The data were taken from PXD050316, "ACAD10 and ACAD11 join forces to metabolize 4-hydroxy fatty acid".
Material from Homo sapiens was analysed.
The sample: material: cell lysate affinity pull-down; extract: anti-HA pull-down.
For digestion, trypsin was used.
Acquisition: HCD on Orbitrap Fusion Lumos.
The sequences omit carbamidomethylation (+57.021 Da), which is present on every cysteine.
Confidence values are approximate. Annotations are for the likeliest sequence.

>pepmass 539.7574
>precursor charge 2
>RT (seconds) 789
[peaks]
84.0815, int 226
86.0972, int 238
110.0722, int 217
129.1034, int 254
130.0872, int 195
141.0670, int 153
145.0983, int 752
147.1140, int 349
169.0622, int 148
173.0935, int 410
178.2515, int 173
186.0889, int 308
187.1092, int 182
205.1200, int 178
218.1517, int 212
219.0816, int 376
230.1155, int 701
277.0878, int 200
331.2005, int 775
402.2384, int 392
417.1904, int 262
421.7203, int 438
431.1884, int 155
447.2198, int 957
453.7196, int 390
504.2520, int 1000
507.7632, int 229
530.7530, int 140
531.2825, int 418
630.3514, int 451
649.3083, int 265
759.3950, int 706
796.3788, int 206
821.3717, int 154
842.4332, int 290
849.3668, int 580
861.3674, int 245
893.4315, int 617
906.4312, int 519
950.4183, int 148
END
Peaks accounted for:
- y(1), 147.11
- y(3), 331.20
- y(4), 402.24
- y(5), 531.28
- y(6), 630.35
- y(7), 759.40
- y(8), 906.43
- y(8)++, 453.72
- b(2), 173.09
- y(1)-H2O, 129.10
- y(1)-NH3, 130.09
- y(8)-CH4SO, 842.43
- y(8)-CH4SO++, 421.72
- a(2), 145.10
- precursor-CH4SO++, 507.76
- precursor-H2O++, 530.75
- imm(K-NH3), 84.08
Likeliest peptide: TAM[Oxidation]EVEAPSK
Assignment confidence: 99%
PTMs: oxidation on M3 | Theoretical neutral mass: 1077.5012 Da | Intensity explained: 47% | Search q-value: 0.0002 | Species: Homo sapiens | Measured neutral mass: 1077.500 Da | Residues whose order the peaks leave open: T1-A2, P8-S9